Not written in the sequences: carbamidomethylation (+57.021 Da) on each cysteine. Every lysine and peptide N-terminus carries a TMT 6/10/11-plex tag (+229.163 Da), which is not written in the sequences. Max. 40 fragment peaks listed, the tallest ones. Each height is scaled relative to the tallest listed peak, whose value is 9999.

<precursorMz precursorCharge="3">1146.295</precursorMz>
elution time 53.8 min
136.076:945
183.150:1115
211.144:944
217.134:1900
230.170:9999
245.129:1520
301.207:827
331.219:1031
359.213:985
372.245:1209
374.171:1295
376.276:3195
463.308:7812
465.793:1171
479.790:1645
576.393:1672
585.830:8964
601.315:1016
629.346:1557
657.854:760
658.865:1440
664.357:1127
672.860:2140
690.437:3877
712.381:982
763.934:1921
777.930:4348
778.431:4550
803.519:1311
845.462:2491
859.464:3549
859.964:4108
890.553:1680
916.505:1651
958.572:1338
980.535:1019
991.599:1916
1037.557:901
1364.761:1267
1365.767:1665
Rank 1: EQNKPDSSPLYIQNPFETSLNISK
Reliability: almost certain
Modifications: only the fixed ones | Monoisotopic mass: 3435.8494 Da | Intensity explained: 84% | Bond coverage: 16 of 23 | Species: Mus musculus | Neutral mass: 3435.863 Da | Stretches of unproven order: Q2-N3, P5-D6, P9-L10, I12-N14, P15-E17
Assigned peaks:
136.076:945 <immonium Y>
183.150:1115 <int PL-CO>
211.144:944 <int PL>
217.134:1900 <int PF-CO>
230.170:9999 <tag ion>
245.129:1520 <int PF>
301.207:827 <?>
331.219:1031 <a1>
359.213:985 <b1>
372.245:1209 <?>
374.171:1295 <int PFE>
376.276:3195 <y1>
463.308:7812 <y2>
465.793:1171 <?>
479.790:1645 <b4^2>
576.393:1672 <y3>
585.830:8964 <b6^2>
601.315:1016 <b3>
629.346:1557 <b7^2>
657.854:760 <?>
658.865:1440 <?>
664.357:1127 <?>
672.860:2140 <b8^2>
690.437:3877 <y4>
712.381:982 <b9-H2O^2>
763.934:1921 <?>
777.930:4348 <b10^2>
778.431:4550 <b10^2 iso1>
803.519:1311 <y5>
845.462:2491 <?>
859.464:3549 <b11^2>
859.964:4108 <b11^2 iso1>
890.553:1680 <y6>
916.505:1651 <?>
958.572:1338 <b4>
980.535:1019 <?>
991.599:1916 <y7>
1037.557:901 <?>
1364.761:1267 <y10>
1365.767:1665 <y10 iso1>

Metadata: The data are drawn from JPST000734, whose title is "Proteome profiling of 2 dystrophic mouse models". The sample under study is from Mus musculus. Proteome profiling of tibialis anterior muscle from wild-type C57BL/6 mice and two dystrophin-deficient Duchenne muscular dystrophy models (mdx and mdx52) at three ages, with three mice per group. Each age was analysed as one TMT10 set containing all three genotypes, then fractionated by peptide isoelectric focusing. Recorded for this sample: strain: C57BL/6 background; material: tibialis anterior muscle; health: mixed: healthy and Duchenne muscular dystrophy models; time: 80 weeks of age; multiplexed genotypes: wild type, mdx, mdx52 (3 mice each); fraction: IEF fraction 54. Digestion of the proteins employed trypsin. These are HCD spectra acquired on Q Exactive.